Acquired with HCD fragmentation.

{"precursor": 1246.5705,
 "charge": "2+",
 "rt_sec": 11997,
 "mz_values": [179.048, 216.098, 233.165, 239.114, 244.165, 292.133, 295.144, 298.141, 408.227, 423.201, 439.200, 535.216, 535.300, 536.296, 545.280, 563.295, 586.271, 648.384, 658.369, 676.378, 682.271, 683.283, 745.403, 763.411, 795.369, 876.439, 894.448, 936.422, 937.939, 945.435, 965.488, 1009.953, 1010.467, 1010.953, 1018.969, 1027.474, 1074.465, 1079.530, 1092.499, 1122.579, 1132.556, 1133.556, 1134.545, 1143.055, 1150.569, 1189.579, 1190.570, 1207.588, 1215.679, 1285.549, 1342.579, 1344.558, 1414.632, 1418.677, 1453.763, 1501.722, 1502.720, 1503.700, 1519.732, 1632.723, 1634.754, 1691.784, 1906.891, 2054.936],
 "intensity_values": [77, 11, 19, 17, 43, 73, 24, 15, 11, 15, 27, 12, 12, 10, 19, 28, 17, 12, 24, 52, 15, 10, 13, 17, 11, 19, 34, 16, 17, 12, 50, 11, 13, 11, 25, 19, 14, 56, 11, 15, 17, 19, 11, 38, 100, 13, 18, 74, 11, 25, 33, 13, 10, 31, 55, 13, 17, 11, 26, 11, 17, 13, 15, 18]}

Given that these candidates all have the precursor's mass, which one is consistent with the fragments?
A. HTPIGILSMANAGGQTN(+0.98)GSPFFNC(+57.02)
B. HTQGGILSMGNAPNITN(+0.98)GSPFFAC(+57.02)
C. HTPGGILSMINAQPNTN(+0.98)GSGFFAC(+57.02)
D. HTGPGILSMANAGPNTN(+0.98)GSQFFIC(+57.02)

Answer: D
Count the b and y ions that match: 2 for A, 2 for B, 6 for C and 21 for D.

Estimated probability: 98%
Explained peaks:
y1 179.05
NT internal 216.10
b2 239.11
y2 292.13
FF internal 295.14
FFI internal 408.23
QFF internal 423.20
y3 439.20
a6 535.30
b6-H2O 545.28
b6 563.30
y4 586.27
a7 648.38
b7-H2O 658.37
b7 676.38
b8-H2O 745.40
b8 763.41
b9-H2O 876.44
b9 894.45
b20-NH3++ 945.44
b10 965.49
b21-NH3++ 1018.97
b21++ 1027.47
y9 1074.47
b11 1079.53
b22-NH3++ 1092.50
a12 1122.58
b12-H2O 1132.56
b12-H2O isotope 1133.56
b12 1150.57
b13-H2O 1189.58
b13-NH3 1190.57
b13 1207.59
y11 1285.55
y12 1342.58
b15 1418.68
b16-H2O 1501.72
b16-NH3 1502.72
b16 1519.73
b17 1634.75
b18 1691.78